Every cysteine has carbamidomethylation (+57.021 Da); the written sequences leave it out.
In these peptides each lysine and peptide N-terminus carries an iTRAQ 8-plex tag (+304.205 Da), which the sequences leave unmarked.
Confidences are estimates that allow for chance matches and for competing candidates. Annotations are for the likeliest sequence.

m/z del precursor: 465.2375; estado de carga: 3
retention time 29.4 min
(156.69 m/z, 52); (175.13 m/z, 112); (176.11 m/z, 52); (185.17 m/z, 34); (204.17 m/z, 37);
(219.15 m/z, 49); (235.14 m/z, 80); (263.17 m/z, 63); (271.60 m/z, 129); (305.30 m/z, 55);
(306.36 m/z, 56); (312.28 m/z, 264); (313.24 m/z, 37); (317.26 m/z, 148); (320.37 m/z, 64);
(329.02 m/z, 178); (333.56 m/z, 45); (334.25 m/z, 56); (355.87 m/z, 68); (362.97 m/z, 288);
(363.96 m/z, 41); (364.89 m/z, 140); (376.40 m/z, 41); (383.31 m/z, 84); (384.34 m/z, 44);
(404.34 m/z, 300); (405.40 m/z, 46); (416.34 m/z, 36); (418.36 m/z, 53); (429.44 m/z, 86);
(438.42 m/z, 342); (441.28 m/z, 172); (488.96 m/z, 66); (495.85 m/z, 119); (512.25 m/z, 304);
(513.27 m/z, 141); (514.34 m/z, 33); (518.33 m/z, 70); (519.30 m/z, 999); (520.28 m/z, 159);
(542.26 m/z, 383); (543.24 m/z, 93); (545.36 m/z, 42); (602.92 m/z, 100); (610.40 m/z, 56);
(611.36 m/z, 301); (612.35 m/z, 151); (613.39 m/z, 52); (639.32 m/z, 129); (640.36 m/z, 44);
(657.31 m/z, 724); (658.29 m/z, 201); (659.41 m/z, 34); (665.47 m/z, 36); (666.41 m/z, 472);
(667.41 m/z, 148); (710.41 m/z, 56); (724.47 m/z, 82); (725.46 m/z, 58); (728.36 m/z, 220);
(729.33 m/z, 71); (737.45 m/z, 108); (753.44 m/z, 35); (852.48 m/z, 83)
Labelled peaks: 156.69 is y2++ | 175.13 is y1 | 271.60 is y4++ | 312.28 is y2 | 329.02 is y5++ | 364.89 is y6++ | 376.40 is a1 | 404.34 is b1 | 405.40 is b1 M+1 | 429.44 is y7-H2O++ | 438.42 is y7++ | 441.28 is y3 | 495.85 is y8++ | 519.30 is b2 | 520.28 is b2 M+1 | 542.26 is y4 | 543.24 is y4 M+1 | 610.40 is b8++ | 639.32 is y5-H2O | 640.36 is y5-H2O M+1 | 657.31 is y5 | 658.29 is y5 M+1 | 666.41 is b3 | 667.41 is b3 M+1 | 728.36 is y6 | 729.33 is y6 M+1 | 737.45 is b4 | 852.48 is b5
Interpretation: VDFADTEHR, probability 0.99
Molecular formula: C53[13C]7H92N17[15N]O20 | Cleavages seen: 8 of 8 | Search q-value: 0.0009 | Measured neutral mass: 1392.691 Da | Order not fixed by the main ion series: none

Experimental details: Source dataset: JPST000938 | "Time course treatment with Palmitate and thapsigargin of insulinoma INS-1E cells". Sample: Rattus rattus. Recorded for this sample: material: INS-1E insulinoma cells; strain: INS-1E. The digest was prepared with trypsin. The measurements used LTQ Orbitrap Velos as the mass spectrometer and CID for fragmentation. The fragment scans are low resolution (about ±0.5 m/z).